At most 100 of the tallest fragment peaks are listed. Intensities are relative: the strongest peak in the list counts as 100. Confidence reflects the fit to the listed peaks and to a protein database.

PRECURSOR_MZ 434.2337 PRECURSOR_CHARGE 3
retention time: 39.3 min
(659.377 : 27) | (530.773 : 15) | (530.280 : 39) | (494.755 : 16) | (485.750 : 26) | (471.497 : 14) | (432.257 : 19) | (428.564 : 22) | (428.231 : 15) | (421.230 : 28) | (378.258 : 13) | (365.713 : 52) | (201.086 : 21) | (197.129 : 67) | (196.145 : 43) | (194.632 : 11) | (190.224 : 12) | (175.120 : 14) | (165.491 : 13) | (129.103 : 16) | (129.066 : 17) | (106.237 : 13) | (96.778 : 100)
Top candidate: QIAEEAGGIKER
Certainty: confident
PTMs: none
Molecular formula: C54H93N17O20
Calculated monoisotopic mass: 1299.6783 Da
Explained intensity: 48%
Bonds covered: 6 of 11
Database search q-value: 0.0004
Source protein: Methyl-accepting chemotaxis protein McpC (mcpC, P54576)
Position in protein: 414-425
Neutral mass: 1299.679 Da
Peak annotations:
175.12 y1
432.26 y3
659.38 y6
365.71 y7 2+
494.76 y9 2+
530.28 y10 2+
421.23 y8-H2O 2+
485.75 y9-H2O 2+
428.23 parent-H2O 3+
428.56 parent-NH3 3+
129.07 int AG
201.09 int AE

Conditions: Organisms in this study: Escherichia coli and Bacillus subtilis subsp. subtilis 6051-HGW. The proteins were cleaved with trypsin. Fragmentation by HCD; spectra measured on Q Exactive Plus.